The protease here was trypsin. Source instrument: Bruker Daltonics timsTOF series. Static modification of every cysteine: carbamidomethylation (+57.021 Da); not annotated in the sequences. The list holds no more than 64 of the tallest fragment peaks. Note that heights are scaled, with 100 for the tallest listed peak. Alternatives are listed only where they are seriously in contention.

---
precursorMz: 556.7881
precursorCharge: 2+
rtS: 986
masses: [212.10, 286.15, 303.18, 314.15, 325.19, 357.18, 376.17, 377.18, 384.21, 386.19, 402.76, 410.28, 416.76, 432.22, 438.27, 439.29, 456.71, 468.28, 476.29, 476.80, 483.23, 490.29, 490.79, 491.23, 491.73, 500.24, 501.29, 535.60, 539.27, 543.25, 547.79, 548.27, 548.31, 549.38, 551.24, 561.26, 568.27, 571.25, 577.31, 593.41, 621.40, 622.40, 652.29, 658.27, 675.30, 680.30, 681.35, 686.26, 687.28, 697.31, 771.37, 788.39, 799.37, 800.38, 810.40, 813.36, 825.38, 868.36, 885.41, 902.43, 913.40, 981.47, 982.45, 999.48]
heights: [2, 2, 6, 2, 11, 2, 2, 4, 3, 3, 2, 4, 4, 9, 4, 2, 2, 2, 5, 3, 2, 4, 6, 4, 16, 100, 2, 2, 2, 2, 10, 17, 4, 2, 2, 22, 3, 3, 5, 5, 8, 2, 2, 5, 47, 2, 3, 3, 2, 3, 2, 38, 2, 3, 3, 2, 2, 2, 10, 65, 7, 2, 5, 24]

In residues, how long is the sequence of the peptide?
9 residues long.

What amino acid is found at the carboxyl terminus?
Arginine, symbol R.

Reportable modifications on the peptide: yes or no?
No, none to report.

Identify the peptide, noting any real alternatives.
LPNLNEEQR (confidence 99%)

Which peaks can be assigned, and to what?
mz,ion
212.10,internal-PN
286.15,y2-NH3
303.18,y2
325.19,b3
357.18,internal-LNE
386.19,y6-NH3++
410.28,a4
432.22,y3
438.27,b4
491.73,y8-NH3++
500.24,y8++
543.25,y4-H2O
548.27,prec-NH3++
561.26,y4
568.27,internal-PNLNE
658.27,y5-NH3
675.30,y5
697.31,internal-PNLNEE
771.37,y6-NH3
788.39,y6
810.40,b7
885.41,y7-NH3
902.43,y7
981.47,y8-H2O
982.45,y8-NH3
999.48,y8